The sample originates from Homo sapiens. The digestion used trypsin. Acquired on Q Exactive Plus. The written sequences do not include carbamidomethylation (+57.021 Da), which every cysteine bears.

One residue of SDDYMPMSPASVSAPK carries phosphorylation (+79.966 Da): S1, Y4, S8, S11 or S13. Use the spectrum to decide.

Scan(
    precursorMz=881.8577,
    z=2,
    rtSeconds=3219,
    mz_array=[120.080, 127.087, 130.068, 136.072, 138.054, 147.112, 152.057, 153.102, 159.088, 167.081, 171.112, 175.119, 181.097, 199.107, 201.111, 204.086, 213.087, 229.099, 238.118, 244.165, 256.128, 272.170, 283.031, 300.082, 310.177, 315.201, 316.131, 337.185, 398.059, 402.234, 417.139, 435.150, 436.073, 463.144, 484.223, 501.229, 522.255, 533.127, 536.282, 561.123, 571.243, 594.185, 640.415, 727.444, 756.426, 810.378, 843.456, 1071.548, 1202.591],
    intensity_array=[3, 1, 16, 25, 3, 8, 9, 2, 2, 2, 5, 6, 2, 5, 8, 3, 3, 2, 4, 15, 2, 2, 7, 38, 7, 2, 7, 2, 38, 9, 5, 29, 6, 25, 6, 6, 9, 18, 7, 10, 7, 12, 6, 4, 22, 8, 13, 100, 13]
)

The peptide is S(+79.97)DDYMPMSPASVSAPK; the site is S1. The ions b2 at 283.031 and b3 at 398.059 fit S1 and not Y4. The modification must be on S1, not on S8, to fit b3 at 398.059, y9 at 843.456 and y11 at 1071.548. Localization to S1 is in line with b3 at 398.059, y8 at 756.426 and y11 at 1071.548; localization to S11 is not.

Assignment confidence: 0.99
Fragment annotation: 147.112 is y1; 229.099 is internal MP; 238.118 is internal SPA-H2O; 244.165 is y2; 256.128 is internal SPA; 283.031 is b2; 300.082 is b3-H3PO4; 315.201 is y3; 316.131 is internal PMS; 398.059 is b3; 402.234 is y4; 463.144 is b4-H3PO4; 484.223 is internal PMSPA; 533.127 is a4; 536.282 is y11²⁺; 561.123 is b4; 594.185 is b5-H3PO4; 756.426 is y8; 843.456 is y9; 1071.548 is y11; 1202.591 is y12